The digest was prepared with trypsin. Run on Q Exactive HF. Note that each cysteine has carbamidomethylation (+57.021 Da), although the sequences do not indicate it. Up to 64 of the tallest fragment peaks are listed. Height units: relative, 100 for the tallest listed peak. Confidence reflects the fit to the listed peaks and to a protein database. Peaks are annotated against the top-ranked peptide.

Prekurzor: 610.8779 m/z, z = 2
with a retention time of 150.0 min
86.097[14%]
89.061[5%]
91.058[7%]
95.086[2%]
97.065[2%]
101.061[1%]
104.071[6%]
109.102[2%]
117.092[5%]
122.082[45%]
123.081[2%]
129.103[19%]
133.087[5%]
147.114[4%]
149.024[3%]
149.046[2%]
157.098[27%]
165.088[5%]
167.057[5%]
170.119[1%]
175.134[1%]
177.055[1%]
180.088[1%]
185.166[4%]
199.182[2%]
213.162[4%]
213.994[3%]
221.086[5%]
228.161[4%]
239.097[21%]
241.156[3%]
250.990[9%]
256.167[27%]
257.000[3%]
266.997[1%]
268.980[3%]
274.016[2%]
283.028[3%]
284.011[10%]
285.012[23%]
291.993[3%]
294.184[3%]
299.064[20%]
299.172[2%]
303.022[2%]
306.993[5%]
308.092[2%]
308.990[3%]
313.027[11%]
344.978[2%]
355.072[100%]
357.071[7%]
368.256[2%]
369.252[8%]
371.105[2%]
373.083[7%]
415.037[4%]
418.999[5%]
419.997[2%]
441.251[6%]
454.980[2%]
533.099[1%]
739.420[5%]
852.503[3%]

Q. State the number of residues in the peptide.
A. A total of 10 residues.

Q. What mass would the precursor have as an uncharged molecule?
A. The expression (m/z − 1.00728) × 2 evaluates to 1219.741 Da.

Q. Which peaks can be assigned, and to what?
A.
ion	m/z
y1 +K	147.114
y2 +F	294.184
y3 +F	441.251
y6 +NAI	739.420
y7 +L	852.503
b1 +[Carbamyl]-L	157.098
b2 +V	256.167
b3 +L	369.252
a1	129.103
internal LNA	299.172
immonium L/I	86.097

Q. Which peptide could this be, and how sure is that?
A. [Carbamyl]-LVLLNAIFFK
Confidence: 90%
Runners-up: none found

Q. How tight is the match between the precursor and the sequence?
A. Calc. m/z 610.8737, error +6.8 ppm.